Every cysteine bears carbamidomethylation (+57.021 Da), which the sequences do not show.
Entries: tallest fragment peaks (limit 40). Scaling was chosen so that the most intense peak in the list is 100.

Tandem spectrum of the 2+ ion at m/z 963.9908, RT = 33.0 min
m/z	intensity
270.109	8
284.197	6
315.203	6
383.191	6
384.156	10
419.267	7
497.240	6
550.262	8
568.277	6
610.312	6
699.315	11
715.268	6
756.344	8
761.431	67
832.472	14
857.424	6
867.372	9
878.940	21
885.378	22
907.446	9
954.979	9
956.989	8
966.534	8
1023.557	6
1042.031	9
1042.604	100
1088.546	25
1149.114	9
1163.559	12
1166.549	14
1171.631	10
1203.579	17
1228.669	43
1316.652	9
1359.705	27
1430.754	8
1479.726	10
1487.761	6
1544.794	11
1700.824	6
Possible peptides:
1. LGPDGGAMGEPLAPGATLFR, 0.99
Molecular formula: C85H135N23O26S; Error: +0.1 ppm; Matched intensity: 72%; Protein: DAGKc domain-containing protein (MXAN_3191, Q1D7I1); Location: 234-253; Species: Myxococcus xanthus; Precursor neutral mass: 1925.967 Da
Peaks accounted for:
- y7, 761.43
- y8, 832.47
- y10, 1042.60
- y11, 1171.63
- y12, 1228.67
- y13, 1359.71
- y14, 1430.75
- y15, 1487.76
- y16, 1544.79
- y18(2+), 878.94
- y19(2+), 907.45
- b4, 383.19
- b6, 497.24
- b7, 568.28
- b8, 699.32
- b9, 756.34
- b10, 885.38
- b13, 1166.55
- b7-H2O, 550.26
- b10-H2O, 867.37
- parent-H2O(2+), 954.98
- int. GPD, 270.11

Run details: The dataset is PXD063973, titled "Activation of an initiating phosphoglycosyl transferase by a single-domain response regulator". The sample was obtained from Myxococcus xanthus DK 1622. The sample: strain: DK1622 background; material: cells. The digestion used trypsin. Spectra were acquired by HCD fragmentation; the instrument was Orbitrap Exploris 480.